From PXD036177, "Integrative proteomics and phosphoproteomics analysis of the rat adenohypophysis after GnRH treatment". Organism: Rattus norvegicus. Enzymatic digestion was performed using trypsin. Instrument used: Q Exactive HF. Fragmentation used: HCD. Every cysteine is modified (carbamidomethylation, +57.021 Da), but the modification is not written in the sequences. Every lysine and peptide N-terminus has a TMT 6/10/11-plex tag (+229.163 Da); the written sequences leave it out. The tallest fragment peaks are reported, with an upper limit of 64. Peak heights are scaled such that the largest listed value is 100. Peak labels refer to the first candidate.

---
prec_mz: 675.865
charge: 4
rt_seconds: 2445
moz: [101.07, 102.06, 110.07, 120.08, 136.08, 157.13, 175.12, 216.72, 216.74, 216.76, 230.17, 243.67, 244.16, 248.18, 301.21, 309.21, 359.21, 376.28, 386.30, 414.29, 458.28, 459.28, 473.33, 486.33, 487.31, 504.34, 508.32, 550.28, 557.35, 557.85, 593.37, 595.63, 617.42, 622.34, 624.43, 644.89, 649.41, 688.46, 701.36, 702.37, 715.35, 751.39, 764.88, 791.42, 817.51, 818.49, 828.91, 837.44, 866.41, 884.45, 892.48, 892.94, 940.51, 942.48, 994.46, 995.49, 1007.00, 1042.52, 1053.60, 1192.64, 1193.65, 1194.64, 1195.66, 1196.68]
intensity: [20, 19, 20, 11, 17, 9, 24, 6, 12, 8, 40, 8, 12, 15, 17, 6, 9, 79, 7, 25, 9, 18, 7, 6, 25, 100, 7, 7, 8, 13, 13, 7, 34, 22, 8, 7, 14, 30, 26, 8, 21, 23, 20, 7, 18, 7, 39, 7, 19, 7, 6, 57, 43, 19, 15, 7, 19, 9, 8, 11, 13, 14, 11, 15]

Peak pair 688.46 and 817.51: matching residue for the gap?
The match is glutamate (E): gap 129.05, residue mass 129.04.

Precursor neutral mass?
Taking the proton mass 1.00728 off the m/z and then multiplying by 4 gives 2699.431 Da.

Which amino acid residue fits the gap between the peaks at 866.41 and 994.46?
Delta = 128.05; match: glutamine (Q) (residue mass 128.06).

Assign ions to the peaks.
101.07 → Imm-Q
102.06 → Imm-E
110.07 → Imm-H
136.08 → Imm-Y
230.17 → whole tag
244.16 → y2-NH3²⁺
301.21 → b1
309.21 → y3²⁺
376.28 → y1
459.28 → b3
486.33 → y2-H2O
487.31 → y2-NH3
504.34 → y2
617.42 → y3
622.34 → b4
688.46 → y4
715.35 → b11²⁺
751.39 → b5
764.88 → b12²⁺
817.51 → y5
828.91 → b13²⁺
866.41 → b6
892.94 → b14²⁺
942.48 → b15²⁺
994.46 → b7
1007.00 → b16²⁺
1042.52 → b17²⁺

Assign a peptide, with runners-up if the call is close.
ASAYEDQLQGHVQQVEALQK
Probability: 0.99